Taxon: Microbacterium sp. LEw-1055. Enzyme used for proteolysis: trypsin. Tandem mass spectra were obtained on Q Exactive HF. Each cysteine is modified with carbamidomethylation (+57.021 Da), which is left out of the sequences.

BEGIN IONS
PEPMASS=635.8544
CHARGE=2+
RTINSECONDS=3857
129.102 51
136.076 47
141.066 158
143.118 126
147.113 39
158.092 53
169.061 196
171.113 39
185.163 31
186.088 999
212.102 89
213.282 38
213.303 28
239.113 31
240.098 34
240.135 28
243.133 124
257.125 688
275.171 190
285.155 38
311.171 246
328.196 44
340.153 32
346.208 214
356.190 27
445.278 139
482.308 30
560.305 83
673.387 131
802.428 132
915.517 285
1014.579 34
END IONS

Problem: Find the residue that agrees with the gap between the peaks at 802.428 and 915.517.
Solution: Measured gap 113.089 versus residue mass 113.084: a match to leucine or isoleucine (L/I).

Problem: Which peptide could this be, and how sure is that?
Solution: ANAVLELDVAGAK (confidence 0.99)

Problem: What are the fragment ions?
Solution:
- y1-H2O, 129.102
- int(AV-CO), 143.118
- y1, 147.113
- a2, 158.092
- b2-NH3, 169.061
- int(AV), 171.113
- b2, 186.088
- b3-H2O, 239.113
- b3-NH3, 240.098
- int(LE), 243.133
- b3, 257.125
- y3, 275.171
- int(NAV), 285.155
- y7-H2O++, 328.196
- y4, 346.208
- b4, 356.190
- y5, 445.278
- y6, 560.305
- y7, 673.387
- y8, 802.428
- y9, 915.517
- y10, 1014.579

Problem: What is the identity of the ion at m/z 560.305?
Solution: That's y6 at m/z 560.305, in other words the last 6 residues (DVAGAK), charge 1+.

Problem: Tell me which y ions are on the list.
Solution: y1, y3, y4, y5, y6, y7, y8, y9 and y10.

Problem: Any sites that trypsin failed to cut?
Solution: No.